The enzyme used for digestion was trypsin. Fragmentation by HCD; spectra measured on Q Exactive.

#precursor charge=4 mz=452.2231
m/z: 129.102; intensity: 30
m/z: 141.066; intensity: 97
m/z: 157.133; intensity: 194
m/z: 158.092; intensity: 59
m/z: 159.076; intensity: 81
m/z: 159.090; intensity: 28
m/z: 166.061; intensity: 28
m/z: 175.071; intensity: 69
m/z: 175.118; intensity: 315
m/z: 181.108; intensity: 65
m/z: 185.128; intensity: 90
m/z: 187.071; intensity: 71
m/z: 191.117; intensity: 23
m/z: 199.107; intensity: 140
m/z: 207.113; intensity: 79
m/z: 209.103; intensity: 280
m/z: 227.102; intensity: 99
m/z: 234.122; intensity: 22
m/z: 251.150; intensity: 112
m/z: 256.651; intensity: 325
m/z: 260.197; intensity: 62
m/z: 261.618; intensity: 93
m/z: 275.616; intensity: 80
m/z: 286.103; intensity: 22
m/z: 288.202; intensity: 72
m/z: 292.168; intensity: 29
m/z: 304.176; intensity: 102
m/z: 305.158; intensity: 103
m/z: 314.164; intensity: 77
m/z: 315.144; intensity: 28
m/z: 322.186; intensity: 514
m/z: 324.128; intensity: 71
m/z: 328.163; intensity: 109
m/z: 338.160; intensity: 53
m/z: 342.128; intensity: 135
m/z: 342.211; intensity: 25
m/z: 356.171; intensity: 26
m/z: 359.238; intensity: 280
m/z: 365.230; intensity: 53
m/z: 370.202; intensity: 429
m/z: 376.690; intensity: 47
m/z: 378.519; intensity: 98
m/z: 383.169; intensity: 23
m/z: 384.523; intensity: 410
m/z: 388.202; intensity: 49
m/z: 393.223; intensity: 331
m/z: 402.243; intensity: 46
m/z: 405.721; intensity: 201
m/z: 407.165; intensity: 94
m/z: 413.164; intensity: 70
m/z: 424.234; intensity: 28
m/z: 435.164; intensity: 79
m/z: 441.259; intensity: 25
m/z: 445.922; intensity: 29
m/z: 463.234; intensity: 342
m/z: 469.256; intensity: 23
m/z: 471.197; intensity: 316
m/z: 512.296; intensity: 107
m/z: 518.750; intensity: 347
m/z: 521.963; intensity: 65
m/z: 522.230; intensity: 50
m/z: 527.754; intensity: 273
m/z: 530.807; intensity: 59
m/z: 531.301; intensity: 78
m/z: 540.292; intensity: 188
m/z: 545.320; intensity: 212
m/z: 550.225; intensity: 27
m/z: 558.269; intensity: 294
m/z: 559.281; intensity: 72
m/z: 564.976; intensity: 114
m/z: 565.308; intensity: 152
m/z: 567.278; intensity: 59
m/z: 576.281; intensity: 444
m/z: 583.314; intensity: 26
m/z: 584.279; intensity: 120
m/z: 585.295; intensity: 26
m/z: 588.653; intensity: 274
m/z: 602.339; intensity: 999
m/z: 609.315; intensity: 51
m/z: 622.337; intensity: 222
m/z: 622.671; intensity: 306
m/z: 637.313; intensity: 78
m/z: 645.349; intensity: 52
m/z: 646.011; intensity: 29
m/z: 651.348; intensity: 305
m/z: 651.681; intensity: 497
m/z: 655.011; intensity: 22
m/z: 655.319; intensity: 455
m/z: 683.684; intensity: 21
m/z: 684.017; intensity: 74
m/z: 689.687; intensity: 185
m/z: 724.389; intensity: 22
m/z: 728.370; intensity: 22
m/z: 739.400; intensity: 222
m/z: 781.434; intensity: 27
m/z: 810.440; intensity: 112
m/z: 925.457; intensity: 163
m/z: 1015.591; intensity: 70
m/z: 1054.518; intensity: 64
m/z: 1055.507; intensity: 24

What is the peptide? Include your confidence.
* ALHAFDPEDAHGWAIR (high, 99%)

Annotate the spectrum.
y1 at 175.12, y2 at 288.20, y3 at 359.24, y4 at 545.32, y5 at 602.34, y6 at 739.40, y6 2+ at 370.20, y7 at 810.44, y7 2+ at 405.72, y8 at 925.46, y8 2+ at 463.23, y9 2+ at 527.75, y10 2+ at 576.28, y10 3+ at 384.52, b2 at 185.13, b3 at 322.19, b4 at 393.22, b5 at 540.29, b6 at 655.32, b6 2+ at 328.16, b7 2+ at 376.69, y1-NH3 at 158.09, y3-NH3 at 342.21, y9-H2O 2+ at 518.75, y10-H2O 2+ at 567.28, b3-H2O at 304.18, b6-H2O at 637.31, a2 at 157.13, a4 at 365.23, a5 at 512.30, int(DA-CO) at 159.08, int(HA-CO) at 181.11, int(DA) at 187.07, int(PE-CO) at 199.11, int(HA) at 209.10, int(PE) at 227.10, int(LH) at 251.15, int(GWA) at 315.14, int(DAH) at 324.13, int(DPE) at 342.13, int(HAF) at 356.17, int(PEDA) at 413.16, int(LHAF) at 469.26, int(HAFD) at 471.20, int(PEDAH) at 550.23, imm(W) at 159.09